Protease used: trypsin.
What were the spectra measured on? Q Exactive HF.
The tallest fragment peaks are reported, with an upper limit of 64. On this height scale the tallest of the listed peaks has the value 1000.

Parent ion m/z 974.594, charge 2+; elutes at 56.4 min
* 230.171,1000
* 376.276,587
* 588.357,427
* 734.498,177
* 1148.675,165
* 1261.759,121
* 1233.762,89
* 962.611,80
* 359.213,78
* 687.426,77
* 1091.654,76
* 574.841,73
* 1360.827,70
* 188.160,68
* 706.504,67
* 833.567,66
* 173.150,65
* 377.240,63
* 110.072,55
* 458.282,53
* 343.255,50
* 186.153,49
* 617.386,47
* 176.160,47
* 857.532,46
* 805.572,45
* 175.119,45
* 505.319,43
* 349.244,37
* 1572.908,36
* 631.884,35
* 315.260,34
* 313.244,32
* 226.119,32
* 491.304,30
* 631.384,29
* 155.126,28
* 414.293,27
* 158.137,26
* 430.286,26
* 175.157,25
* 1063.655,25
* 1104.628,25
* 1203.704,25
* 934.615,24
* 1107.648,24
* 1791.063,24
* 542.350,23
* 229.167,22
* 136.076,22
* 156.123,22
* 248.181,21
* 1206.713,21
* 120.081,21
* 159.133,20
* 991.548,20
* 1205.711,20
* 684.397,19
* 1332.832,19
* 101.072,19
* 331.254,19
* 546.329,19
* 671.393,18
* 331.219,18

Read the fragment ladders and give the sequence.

Precursor m/z 974.594, charge 2+, neutral mass 1947.173 Da.

Start at 19.018 (water plus a proton) and follow the y series from the C-terminus:
y1 376.276: +357.258 = K(+229.16)
y2 491.304: +115.028 = D
y3 588.357: +97.053 = P
y4 687.426: +99.069 = V
y6 857.532: +170.106 = maybe A + V, or G + L/I; order not shown
The last y ion falls 1090.65 short of MH+, which corresponds to a gap, not read here

b fragments, read from the N-terminus, starting with one proton (1.007):
b1 377.240: +376.233 = F with the terminal +229.16
b2 734.498: +357.258 = K(+229.16)
b3 833.567: +99.069 = V
b4 962.611: +129.044 = E
b5 1091.654: +129.043 = E
b6 1148.675: +57.021 = G
b7 1261.759: +113.084 = L/I
b8 1360.827: +99.068 = V
b10 1572.908: +212.081 = maybe D + P; order not shown
What is left from the last b ion to MH+ less water: 357.26 = K(+229.16)

The match is [TMT6plex]-FK[TMT6plex]VEEGIVPDK[TMT6plex] (calculated mass 1947.165 Da). These steps cannot tell L from I.

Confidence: 99%
Ions assigned: [(230.171, "cleaved tag"), (376.276, "y1"), (588.357, "y3"), (734.498, "b2"), (1148.675, "b6"), (1261.759, "b7"), (1233.762, "a7"), (962.611, "b4"), (687.426, "y4"), (1091.654, "b5"), (574.841, "b6^2+"), (1360.827, "b8"), (706.504, "a2"), (833.567, "b3"), (377.240, "b1"), (857.532, "y6"), (805.572, "a3"), (349.244, "a1"), (1572.908, "b10"), (631.884, "b7^2+ isotope"), (491.304, "y2"), (631.384, "b7^2+"), (1063.655, "a5"), (934.615, "a4"), (120.081, "F immonium"), (1332.832, "a8"), (546.329, "b5^2+")]